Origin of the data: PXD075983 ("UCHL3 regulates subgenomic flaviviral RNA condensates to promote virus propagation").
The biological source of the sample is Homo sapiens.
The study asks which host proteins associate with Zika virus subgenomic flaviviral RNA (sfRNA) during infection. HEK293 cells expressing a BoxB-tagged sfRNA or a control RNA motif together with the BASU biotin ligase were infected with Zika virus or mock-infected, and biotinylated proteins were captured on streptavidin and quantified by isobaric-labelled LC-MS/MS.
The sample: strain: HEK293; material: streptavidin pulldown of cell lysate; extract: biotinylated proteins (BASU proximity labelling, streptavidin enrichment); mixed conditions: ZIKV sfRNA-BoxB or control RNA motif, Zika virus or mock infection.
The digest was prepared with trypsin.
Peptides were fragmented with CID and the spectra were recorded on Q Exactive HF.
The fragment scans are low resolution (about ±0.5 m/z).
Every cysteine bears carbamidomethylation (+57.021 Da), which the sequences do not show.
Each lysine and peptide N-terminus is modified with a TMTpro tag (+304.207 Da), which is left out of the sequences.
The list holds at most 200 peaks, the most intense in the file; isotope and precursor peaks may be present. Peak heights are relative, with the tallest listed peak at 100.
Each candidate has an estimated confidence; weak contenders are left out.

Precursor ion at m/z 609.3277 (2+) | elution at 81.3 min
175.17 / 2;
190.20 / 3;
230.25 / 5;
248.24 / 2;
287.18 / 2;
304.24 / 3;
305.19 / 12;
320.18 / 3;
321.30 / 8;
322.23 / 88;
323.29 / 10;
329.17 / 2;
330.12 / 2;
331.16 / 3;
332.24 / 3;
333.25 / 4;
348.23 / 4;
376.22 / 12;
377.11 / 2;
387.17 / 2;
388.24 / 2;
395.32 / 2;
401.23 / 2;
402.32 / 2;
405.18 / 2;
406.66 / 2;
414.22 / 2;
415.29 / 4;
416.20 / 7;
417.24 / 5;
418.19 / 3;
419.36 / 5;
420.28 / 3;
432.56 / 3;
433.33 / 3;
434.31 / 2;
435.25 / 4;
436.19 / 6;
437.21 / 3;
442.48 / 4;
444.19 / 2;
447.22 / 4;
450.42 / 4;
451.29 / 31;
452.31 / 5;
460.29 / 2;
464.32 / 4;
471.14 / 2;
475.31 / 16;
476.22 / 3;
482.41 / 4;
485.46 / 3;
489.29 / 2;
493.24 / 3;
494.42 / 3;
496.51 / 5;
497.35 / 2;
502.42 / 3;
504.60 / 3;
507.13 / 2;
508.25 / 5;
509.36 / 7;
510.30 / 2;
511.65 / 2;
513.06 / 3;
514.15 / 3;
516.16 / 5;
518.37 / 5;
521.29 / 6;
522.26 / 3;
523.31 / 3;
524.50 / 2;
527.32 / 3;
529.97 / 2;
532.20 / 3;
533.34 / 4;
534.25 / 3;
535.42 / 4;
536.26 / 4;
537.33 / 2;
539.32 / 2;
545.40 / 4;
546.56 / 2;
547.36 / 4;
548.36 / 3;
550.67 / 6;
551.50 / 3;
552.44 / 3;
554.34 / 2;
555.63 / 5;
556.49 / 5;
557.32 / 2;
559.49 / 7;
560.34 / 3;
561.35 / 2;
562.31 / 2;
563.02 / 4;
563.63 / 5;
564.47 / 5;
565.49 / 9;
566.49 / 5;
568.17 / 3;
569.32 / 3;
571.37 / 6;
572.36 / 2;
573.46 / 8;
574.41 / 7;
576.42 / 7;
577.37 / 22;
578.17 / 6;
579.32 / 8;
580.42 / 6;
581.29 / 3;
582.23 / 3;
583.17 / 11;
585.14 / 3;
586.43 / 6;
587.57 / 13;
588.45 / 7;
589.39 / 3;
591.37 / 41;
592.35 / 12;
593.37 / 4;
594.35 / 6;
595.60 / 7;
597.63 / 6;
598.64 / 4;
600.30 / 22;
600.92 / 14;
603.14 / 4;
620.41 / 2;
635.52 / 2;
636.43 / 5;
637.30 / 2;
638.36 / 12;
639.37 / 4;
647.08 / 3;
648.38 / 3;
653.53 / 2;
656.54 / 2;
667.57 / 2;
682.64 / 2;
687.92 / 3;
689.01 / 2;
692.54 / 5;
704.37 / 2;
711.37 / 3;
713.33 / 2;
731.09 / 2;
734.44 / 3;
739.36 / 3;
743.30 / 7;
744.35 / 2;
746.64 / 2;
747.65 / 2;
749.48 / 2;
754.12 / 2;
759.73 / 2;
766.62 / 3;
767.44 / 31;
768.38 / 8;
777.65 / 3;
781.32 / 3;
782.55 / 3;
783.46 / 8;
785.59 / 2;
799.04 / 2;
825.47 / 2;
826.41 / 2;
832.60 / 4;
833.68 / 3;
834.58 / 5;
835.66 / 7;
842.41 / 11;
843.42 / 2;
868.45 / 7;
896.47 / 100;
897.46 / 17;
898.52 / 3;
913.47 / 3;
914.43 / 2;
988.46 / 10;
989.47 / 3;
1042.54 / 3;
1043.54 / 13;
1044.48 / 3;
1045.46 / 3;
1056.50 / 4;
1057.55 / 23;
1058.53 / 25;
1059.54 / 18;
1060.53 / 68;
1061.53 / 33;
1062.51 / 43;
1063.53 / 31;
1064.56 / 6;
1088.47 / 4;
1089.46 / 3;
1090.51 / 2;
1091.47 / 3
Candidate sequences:
#1 AVYEEFR: 99%
Modifications: only the fixed ones
Monoisotopic mass: 1216.6413 Da
Error: -0.4 ppm
Bonds covered: 6 of 6
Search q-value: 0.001
Residues the ladder does not order: none
Peak identities: b5 = 896.47; y2 = 322.23; b4 = 767.44; y3 = 451.29; prec-H2O^2 = 600.30; b5+i = 897.46; b2 = 475.31; b6 = 1043.54; b3 = 638.36; y2-NH3 = 305.19; b1 = 376.22; y6 = 842.41; b4+i = 768.38; y5 = 743.30; y3+i = 452.31; a1 = 348.23; b3+i = 639.37; b2+i = 476.22; b6+i = 1044.48; b3-H2O = 620.41; y1 = 175.17; y5+i = 744.35; y6+i = 843.42; b1+i = 377.11